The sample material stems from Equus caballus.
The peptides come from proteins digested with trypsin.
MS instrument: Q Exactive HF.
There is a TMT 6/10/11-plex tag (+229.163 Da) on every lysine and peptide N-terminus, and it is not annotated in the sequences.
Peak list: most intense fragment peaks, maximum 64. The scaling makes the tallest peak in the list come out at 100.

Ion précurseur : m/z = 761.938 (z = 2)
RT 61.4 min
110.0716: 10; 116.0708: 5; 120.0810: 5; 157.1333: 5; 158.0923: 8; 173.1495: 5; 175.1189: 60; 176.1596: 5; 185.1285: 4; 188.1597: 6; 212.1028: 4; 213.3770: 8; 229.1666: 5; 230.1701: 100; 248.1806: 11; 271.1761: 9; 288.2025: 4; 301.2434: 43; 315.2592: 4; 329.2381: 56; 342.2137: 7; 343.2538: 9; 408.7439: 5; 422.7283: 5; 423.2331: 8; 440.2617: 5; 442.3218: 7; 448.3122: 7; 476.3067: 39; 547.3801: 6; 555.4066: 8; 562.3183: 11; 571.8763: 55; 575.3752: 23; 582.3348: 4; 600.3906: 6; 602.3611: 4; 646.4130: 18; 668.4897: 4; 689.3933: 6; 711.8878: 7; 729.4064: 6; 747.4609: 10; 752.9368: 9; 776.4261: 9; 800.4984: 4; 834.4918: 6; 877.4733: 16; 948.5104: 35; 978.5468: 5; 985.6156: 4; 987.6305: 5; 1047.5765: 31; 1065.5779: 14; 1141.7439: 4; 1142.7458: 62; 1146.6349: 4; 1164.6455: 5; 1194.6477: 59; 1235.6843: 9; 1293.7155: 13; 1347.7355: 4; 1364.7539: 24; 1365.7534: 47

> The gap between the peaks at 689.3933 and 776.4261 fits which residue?
Subtraction gives 87.0328, which matches the residue mass of serine (S) (87.0320).

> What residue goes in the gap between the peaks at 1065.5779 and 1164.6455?
The gap is 99.0676, which matches valine (V), residue mass 99.0684.

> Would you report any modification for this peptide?
None.

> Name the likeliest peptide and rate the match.
1. VFVATSSGSVAIR (99%)

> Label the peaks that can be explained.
{"230.1701": "tag ion", "175.1189": "y1", "1194.6477": "y12", "329.2381": "b1", "301.2434": "a1", "476.3067": "b2", "948.5104": "y10", "1047.5765": "y11", "575.3752": "b3", "646.4130": "b4", "877.4733": "y9", "1065.5779": "b9", "747.4609": "b5", "1235.6843": "b11", "271.1761": "y2-NH3", "776.4261": "y8", "752.9368": "precursor-H2O²⁺", "158.0923": "y1-NH3", "342.2137": "y3-NH3", "448.3122": "a2", "689.3933": "y7", "547.3801": "a3", "834.4918": "b6", "157.1333": "AI-CO internal", "1164.6455": "b10", "978.5468": "b8", "120.0810": "immonium F", "602.3611": "y6", "185.1285": "AI internal", "288.2025": "y2", "1146.6349": "b10-H2O"}

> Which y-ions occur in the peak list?
y1, y2, y6, y7, y8, y9, y10, y11 and y12.

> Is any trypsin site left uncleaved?
No.